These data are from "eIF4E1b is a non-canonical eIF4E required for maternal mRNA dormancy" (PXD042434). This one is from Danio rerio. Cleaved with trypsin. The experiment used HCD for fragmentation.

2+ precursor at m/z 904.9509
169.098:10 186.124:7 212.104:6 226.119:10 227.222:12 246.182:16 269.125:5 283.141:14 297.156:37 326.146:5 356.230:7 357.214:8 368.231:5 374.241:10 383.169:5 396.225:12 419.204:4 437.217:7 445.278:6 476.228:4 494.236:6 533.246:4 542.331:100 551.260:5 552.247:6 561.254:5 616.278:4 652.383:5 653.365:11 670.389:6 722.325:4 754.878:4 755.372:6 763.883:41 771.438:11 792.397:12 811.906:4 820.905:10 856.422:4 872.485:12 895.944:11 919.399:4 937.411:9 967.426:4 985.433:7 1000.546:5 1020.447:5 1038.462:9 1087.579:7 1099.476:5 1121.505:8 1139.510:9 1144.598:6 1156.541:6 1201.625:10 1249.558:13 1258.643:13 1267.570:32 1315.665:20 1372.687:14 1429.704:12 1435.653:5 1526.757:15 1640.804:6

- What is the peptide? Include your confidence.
  PAGGPGGGGGGSQTTQPAQVK (99%)

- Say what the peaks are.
  y2 at 246.182, y3 at 374.241, y4 at 445.278, y5 at 542.331, y6 at 670.389, y7 at 771.438, y8 at 872.485, y9 at 1000.546, y10 at 1087.579, y11 at 1144.598, y12 at 1201.625, y13 at 1258.643, y14 at 1315.665, y15 at 1372.687, y16 at 1429.704, y17 at 1526.757, y17++ at 763.883, y18++ at 792.397, y19 at 1640.804, y19++ at 820.905, y20++ at 856.422, b2 at 169.098, b3 at 226.119, b4 at 283.141, b6 at 437.217, b7 at 494.236, b8 at 551.260, b11 at 722.325, b13 at 937.411, b14 at 1038.462, b15 at 1139.510, b16 at 1267.570, b18 at 1435.653, y3-H2O at 356.230, y3-NH3 at 357.214, y6-NH3 at 653.365, y17-H2O++ at 754.878, y17-NH3++ at 755.372, y19-H2O++ at 811.906, b6-H2O at 419.204, b7-H2O at 476.228, b8-H2O at 533.246, b13-H2O at 919.399, b14-H2O at 1020.447, b15-H2O at 1121.505, b16-H2O at 1249.558, p-H2O++ at 895.944, GGP internal at 212.104, GGPG internal at 269.125, QPA internal at 297.156, PGGGG internal at 326.146, PGGGGG internal at 383.169, PAQV internal at 396.225